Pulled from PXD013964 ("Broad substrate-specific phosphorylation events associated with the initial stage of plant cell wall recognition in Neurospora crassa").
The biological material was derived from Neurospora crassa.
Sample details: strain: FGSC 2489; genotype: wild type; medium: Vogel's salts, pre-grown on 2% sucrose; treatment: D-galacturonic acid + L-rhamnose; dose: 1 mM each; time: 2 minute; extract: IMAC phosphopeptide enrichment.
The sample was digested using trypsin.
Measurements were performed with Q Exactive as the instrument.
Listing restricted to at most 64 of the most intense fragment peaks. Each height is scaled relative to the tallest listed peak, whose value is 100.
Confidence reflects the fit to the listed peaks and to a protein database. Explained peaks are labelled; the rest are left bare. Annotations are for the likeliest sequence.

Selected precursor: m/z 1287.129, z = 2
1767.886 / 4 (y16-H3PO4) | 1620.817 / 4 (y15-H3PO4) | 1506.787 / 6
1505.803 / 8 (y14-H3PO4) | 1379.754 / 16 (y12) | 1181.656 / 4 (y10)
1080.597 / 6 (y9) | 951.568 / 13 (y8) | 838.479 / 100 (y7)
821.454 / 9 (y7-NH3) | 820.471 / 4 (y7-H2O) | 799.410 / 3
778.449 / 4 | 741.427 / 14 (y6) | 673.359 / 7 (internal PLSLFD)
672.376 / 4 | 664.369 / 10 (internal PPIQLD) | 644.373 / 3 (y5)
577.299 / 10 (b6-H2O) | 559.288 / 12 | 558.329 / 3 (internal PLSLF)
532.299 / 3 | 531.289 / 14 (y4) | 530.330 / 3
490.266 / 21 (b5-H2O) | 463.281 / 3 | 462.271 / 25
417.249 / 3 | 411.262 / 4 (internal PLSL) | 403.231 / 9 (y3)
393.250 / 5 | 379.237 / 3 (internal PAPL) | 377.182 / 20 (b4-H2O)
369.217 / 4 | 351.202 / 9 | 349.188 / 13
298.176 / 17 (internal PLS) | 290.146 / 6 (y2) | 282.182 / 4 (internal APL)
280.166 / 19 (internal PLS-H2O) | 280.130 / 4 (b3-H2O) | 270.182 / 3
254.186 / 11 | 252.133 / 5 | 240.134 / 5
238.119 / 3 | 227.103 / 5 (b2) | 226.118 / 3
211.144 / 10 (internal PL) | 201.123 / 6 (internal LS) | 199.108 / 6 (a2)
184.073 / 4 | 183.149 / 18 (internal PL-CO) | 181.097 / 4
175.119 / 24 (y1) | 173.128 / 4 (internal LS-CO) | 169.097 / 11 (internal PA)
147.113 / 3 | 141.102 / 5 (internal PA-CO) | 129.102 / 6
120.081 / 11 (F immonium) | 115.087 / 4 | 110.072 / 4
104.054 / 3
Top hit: EPAPLSLFDGS[Phospho]PTTELPPIQLDR
Reliability: 99%
Also possible: -
Theoretical neutral mass: 2572.2462 Da
Backbone bonds with an ion: 12 of 22
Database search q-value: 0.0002
Protein match: Transcription factor ccg-8 (ccg-8, Q01306)
Protein positions: 145-167
Taxon: Neurospora crassa
Measured neutral mass: 2572.243 Da
Order not fixed by the main ion series: E1-P2, A3-S11, P12-T13